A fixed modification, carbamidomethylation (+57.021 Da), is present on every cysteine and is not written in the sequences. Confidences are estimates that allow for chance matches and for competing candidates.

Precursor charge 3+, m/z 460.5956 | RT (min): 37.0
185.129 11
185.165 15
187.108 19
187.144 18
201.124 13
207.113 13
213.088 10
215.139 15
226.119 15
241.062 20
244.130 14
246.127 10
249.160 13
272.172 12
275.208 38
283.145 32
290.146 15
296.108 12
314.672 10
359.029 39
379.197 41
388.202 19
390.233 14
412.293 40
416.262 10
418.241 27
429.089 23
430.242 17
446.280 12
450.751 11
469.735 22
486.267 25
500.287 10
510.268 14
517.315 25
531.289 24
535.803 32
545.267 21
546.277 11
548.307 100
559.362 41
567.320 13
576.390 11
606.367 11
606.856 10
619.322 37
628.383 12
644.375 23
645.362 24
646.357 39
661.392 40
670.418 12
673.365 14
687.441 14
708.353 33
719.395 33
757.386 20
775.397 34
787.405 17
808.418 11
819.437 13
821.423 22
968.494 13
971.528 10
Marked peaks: 275.21 = y2 +KK, 390.23 = y3 +D, 548.31 = y5 +SA, 661.39 = y6 +L, 821.42 = y7 +C, 968.49 = y8 +F, 412.29 = b4, 559.36 = b5 +F, 719.40 = b6 +C, 187.11 = y3-NH3 2+
Possible identities:
1) KAVIFCLSADKK, 0.99
Modifications: only the fixed ones
Chemical formula: C62H106N16O17S
Share of listed intensity explained: 27%
Cleavages seen: 6 of 11
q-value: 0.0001
Source protein: Destrin (DSTN, P60981)

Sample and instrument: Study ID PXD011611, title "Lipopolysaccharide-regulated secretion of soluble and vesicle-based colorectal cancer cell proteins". Biological source: Homo sapiens. Experimental condition: health: colorectal cancer. The digest was prepared with trypsin. Instrument: Q Exactive (fragmentation by HCD).